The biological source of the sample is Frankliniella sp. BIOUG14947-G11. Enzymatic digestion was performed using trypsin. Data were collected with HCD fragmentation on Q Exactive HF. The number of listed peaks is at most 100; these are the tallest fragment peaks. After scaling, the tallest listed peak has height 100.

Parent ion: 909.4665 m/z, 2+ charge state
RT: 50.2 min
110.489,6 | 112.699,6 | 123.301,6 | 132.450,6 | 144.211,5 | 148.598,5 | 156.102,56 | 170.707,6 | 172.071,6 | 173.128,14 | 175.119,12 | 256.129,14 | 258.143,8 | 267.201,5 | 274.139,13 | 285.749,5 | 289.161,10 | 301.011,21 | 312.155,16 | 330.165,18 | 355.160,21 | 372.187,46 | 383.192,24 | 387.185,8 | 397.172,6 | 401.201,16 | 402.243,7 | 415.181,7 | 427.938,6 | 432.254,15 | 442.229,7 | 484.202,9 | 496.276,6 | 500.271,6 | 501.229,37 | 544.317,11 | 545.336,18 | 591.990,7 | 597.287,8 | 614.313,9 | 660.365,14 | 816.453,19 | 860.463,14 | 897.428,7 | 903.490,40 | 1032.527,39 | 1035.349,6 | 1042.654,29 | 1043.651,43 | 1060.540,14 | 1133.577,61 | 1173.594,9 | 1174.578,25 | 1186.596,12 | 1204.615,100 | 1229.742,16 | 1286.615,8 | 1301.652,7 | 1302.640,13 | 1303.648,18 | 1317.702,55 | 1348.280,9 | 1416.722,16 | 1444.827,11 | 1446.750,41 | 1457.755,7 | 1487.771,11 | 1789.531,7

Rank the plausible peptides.
#1 NGK[Lactyl]EIATESGVDLGSLR (90%)

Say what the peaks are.
172.07 -> b2 | 175.12 -> y1 | 258.14 -> internal-GK[Lactyl] | 312.16 -> internal-K[Lactyl]E-H2O | 330.17 -> internal-K[Lactyl]E | 355.16 -> b3-NH3 | 372.19 -> b3 | 387.19 -> internal-GK[Lactyl]E | 432.25 -> y4 | 484.20 -> b4-NH3 | 500.27 -> internal-GK[Lactyl]EI | 501.23 -> b4 | 545.34 -> y5 | 597.29 -> b5-NH3 | 614.31 -> b5 | 660.37 -> y6 | 816.45 -> y8 | 897.43 -> b8-H2O | 903.49 -> y9 | 1032.53 -> y10 | 1133.58 -> y11 | 1186.60 -> y12-H2O | 1204.62 -> y12 | 1317.70 -> y13 | 1446.75 -> y14

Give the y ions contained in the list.
y1, y4, y5, y6, y8, y9, y10, y11, y12, y13 and y14.

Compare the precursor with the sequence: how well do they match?
The theoretical m/z is 909.4656, which gives an error of +1.0 ppm.

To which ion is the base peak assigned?
For m/z 1204.615, the assignment is y12: the last 12 residues (ATESGVDLGSLR), charge 1+.

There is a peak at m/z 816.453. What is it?
The peak at m/z 816.453 is assigned to y8, which represents the last 8 residues (GVDLGSLR), charge 1+.